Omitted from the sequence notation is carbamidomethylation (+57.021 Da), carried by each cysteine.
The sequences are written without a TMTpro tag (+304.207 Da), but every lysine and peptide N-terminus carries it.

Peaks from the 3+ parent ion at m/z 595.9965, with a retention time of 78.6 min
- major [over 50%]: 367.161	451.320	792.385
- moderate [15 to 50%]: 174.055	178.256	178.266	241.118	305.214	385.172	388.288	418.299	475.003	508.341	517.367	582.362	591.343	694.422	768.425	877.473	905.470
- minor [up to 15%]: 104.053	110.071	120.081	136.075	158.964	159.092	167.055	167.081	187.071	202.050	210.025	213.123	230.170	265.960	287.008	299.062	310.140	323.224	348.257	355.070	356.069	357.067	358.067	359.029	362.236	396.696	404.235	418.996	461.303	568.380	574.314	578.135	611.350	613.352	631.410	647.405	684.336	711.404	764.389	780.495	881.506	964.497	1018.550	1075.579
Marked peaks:
y1: 451.32
y2: 582.36
y3: 711.40
y4: 768.43
y5: 881.51
b1: 362.24
b3: 574.31
b4: 792.39
b5: 905.47
b6: 1018.55
b7: 1075.58
a4: 764.39
a5: 877.47
immonium M: 104.05
immonium W: 159.09
tag ion: 305.21
Shortlist:
#1 GPDW(+31.99)ILGEMK [90%]
Modifications: dioxidation on W4
Molecular formula: C68[13C]14H130N14[15N]4O23S
Share of listed intensity explained: 40%
Cleavages seen: 8 of 9
Protein: NADH dehydrogenase [ubiquinone] flavoprotein 1, mitochondrial (Ndufv1, Q91YT0)
Protein's organism: Mus musculus
Neutral mass: 1784.968 Da
Residues whose order the peaks leave open: P2-D3

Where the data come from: The sample under study is from Mus musculus. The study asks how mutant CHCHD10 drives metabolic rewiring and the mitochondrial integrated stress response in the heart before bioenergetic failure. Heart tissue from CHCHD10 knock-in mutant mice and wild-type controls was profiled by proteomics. Experimental condition: material: heart. Proteolytic enzyme: trypsin. Fragment spectra were generated by HCD and measured on Orbitrap Fusion Lumos.